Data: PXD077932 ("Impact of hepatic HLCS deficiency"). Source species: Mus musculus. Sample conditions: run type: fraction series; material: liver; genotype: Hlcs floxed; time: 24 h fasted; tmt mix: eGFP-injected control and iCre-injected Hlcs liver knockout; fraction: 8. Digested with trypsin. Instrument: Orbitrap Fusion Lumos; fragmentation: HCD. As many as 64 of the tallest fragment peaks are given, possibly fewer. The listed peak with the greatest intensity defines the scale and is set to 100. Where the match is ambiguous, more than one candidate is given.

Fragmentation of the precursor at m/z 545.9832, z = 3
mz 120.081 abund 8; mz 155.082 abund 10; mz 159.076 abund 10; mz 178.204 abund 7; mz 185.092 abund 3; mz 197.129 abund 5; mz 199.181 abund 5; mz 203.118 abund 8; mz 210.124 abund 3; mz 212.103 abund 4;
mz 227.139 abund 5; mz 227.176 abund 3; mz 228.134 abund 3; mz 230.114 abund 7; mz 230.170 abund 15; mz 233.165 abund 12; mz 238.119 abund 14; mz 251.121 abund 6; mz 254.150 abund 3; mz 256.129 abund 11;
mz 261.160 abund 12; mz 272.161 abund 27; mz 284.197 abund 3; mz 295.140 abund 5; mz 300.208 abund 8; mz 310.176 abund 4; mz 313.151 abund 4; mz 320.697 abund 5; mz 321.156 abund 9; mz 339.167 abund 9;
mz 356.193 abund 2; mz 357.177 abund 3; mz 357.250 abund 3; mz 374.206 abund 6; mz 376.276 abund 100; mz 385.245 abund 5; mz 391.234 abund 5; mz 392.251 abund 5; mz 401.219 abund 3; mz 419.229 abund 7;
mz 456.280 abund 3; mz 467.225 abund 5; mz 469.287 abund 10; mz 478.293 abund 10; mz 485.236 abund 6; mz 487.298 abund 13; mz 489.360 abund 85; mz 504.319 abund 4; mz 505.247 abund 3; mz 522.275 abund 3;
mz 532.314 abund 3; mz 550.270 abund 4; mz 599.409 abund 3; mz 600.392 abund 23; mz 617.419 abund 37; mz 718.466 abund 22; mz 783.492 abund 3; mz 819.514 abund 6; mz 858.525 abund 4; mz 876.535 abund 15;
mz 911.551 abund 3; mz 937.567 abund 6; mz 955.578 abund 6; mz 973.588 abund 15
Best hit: TGIIFMPGTTQLK(+229.16)
Est. probability: 0.99
Molecular formula: C72[13C]4H127N16[15N]O20S; Theoretical neutral mass: 1634.9269 Da; Mass error: +0.6 ppm; Backbone bonds with an ion: 11 of 12; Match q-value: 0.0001; From protein: Acyl-coenzyme A synthetase ACSM1, mitochondrial (Acsm1, Q91VA0); Protein positions: 130-142; Taxon: Mus musculus; Order not fixed by the main ion series: T1-G2
Assigned peaks:
120.08 → immonium F
155.08 → PG internal
159.08 → b2
199.18 → II-CO internal
212.10 → TQ-H2O internal
227.18 → II internal
230.11 → TQ internal
230.17 → intact tag
233.17 → IF-CO internal
238.12 → PGT-H2O internal
254.15 → b3-H2O
256.13 → PGT internal
261.16 → IF internal
272.16 → b3
284.20 → GII internal
357.18 → PGTT internal
357.25 → a4
376.28 → y1
385.25 → b4
478.29 → y7-H2O^2
485.24 → PGTTQ internal
487.30 → y7^2
489.36 → y2
504.32 → a5
532.31 → b5
599.41 → y3-H2O
600.39 → y3-NH3
617.42 → y3
718.47 → y4
819.51 → y5
858.53 → y6-H2O
876.54 → y6
955.58 → y7-H2O
973.59 → y7